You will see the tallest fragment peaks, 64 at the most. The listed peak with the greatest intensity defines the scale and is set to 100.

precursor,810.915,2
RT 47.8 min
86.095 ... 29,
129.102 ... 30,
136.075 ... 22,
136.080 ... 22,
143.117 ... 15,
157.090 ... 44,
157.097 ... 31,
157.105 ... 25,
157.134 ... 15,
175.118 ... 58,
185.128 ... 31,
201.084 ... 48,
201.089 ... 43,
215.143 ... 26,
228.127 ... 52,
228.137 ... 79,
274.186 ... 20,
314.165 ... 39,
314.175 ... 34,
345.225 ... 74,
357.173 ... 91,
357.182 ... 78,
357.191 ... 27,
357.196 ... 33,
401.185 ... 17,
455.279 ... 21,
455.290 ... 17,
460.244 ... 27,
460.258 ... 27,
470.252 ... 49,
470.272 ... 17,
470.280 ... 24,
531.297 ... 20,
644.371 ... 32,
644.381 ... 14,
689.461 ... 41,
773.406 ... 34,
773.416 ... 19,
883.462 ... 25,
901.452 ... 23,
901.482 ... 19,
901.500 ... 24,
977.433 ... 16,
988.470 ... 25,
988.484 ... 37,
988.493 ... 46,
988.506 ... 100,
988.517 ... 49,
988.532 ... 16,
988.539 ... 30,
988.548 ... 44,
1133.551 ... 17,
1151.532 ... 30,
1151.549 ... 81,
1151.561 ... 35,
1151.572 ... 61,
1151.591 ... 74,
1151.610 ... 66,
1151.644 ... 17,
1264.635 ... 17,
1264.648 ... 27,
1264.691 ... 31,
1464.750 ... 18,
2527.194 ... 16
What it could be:
- [Carbamyl]-LAELYSQELADAVR | 0.90
Modifications: carbamylation on the N-terminus
Molecular formula: C70H113N19O25
Share of listed intensity explained: 37%
Bond coverage: 13 of 13
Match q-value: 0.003
Protein: Triosephosphate isomerase (tpiA, A0ABM9H2H5)
Residues: 200-213
Stretches of unproven order: none
Explained peaks:
86.095 immonium L/I
129.102 a1
136.075 immonium Y
157.097 b1
175.118 y1
228.137 b2
274.186 y2
345.225 y3
357.173 b3
460.258 y4
470.252 b4
531.297 y5
644.371 y6
773.416 y7
883.462 y8-H2O
901.482 y8
988.506 y9
1133.551 y10-H2O
1151.572 y10
1264.648 y11
1464.750 y13

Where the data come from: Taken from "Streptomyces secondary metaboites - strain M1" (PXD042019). Derived from Streptomyces globisporus. Recorded for this sample: strain: M1 (rhizosphere isolate); material: mycelium (intracellular proteins); time: 3 days; extract: tryptic/Lys-C peptides of TCA-precipitated protein. The proteins underwent trypsin digestion. The spectra were recorded on TripleTOF 5600.